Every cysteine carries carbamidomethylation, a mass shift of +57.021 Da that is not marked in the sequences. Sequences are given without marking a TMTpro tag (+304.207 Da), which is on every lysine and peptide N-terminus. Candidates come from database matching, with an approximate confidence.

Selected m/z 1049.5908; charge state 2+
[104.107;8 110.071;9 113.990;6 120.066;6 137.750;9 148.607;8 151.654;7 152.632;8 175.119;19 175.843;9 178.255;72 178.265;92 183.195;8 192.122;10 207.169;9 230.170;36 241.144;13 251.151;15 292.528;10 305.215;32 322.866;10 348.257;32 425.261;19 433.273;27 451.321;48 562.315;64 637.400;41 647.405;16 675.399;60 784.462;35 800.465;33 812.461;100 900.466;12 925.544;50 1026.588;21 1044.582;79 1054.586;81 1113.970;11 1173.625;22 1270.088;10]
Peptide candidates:
  QELHLEPFYWK, 99%
PTMs: only the fixed ones
Molecular formula: C89[13C]14H150N18[15N]4O24
Calculated mass: 2097.1544 Da
Mass error: +6.0 ppm
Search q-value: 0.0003
Order not fixed by the main ion series: P7-F8
Explained peaks:
m/z 110.07: Imm-H
m/z 251.15: int LH
m/z 305.22: tag ion
m/z 433.27: b1
m/z 451.32: y1
m/z 562.32: b2
m/z 637.40: y2
m/z 647.41: a3
m/z 675.40: b3
m/z 784.46: a4
m/z 800.47: y3
m/z 812.46: b4
m/z 925.54: b5
m/z 1026.59: a6
m/z 1044.58: y5
m/z 1054.59: b6
m/z 1173.63: y6

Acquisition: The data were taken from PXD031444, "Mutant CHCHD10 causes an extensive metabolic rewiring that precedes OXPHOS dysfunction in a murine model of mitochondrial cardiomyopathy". Source organism: Mus musculus. Recorded for this sample: material: heart. Enzymatic digestion was performed using trypsin. Note that the data were acquired on Orbitrap Fusion Lumos with HCD fragmentation.